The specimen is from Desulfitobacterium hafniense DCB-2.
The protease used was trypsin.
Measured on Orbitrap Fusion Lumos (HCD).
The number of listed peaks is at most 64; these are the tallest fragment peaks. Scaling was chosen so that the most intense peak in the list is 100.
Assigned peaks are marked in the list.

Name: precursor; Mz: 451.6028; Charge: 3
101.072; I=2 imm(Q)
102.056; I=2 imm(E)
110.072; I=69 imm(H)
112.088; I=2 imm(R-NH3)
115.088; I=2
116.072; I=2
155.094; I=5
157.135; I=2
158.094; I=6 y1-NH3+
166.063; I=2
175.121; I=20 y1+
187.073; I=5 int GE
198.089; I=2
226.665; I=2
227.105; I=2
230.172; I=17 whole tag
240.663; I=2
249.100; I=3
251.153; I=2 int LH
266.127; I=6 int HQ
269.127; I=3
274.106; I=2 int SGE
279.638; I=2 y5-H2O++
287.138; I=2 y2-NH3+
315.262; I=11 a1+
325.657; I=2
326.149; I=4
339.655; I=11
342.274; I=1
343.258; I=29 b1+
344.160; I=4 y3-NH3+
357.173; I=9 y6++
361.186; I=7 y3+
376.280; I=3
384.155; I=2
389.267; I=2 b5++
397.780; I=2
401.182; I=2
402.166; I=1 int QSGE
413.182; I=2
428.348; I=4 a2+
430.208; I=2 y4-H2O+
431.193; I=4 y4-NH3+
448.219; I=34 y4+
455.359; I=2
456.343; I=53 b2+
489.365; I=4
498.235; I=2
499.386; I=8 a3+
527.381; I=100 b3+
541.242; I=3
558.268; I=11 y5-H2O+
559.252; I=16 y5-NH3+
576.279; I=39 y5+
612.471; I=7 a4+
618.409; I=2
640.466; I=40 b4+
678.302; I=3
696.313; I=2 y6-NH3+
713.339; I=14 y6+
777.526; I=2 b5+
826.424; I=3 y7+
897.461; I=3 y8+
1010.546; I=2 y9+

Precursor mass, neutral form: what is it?
1351.787 Da, the result of (m/z minus 1.00728) times 3.

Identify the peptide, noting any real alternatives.
(tmt)-ILALHQSGER, firm, 99%

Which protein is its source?
Polyprenyl synthetase (Dhaf_3361, B8G2M9), residues 241 to 250.